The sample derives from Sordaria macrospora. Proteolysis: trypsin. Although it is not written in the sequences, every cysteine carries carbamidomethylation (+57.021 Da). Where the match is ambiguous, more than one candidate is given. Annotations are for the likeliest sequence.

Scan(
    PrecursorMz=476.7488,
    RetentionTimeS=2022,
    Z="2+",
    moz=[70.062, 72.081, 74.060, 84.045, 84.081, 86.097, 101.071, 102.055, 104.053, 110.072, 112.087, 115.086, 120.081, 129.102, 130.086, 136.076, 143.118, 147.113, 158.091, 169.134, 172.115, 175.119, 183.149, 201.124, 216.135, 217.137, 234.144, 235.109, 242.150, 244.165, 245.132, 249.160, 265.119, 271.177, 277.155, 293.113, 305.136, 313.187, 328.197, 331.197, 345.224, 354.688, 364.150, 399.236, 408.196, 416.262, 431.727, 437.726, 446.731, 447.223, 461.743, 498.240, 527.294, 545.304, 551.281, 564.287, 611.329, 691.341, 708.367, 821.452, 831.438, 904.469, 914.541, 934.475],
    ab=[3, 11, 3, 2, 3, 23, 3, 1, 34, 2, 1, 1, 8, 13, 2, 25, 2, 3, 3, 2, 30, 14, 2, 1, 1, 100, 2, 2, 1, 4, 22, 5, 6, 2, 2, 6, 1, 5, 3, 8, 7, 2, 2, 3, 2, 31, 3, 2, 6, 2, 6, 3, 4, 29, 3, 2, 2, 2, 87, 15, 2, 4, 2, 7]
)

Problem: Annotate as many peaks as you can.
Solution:
175.119  y1 +R
345.224  y3 +GL
416.262  y4 +A
545.304  y5 +E
708.367  y6 +Y
354.688  y6++
821.452  y7 +L
245.132  b2 +ML
408.196  b3 +Y
158.091  y1-NH3
271.177  y2-NH3
328.197  y3-NH3
399.236  y4-NH3
527.294  y5-H2O
691.341  y6-NH3
217.137  a2
242.150  internal-AGL
249.160  internal-LY-CO
265.119  internal-YE-CO
277.155  internal-LY
293.113  internal-YE
364.150  internal-YEA
84.045  immonium E-H2O
86.097  immonium L/I
102.055  immonium E
104.053  immonium M
112.087  immonium R-NH3
136.076  immonium Y

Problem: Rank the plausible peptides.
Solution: MLYEAGLR
Est. probability: 99%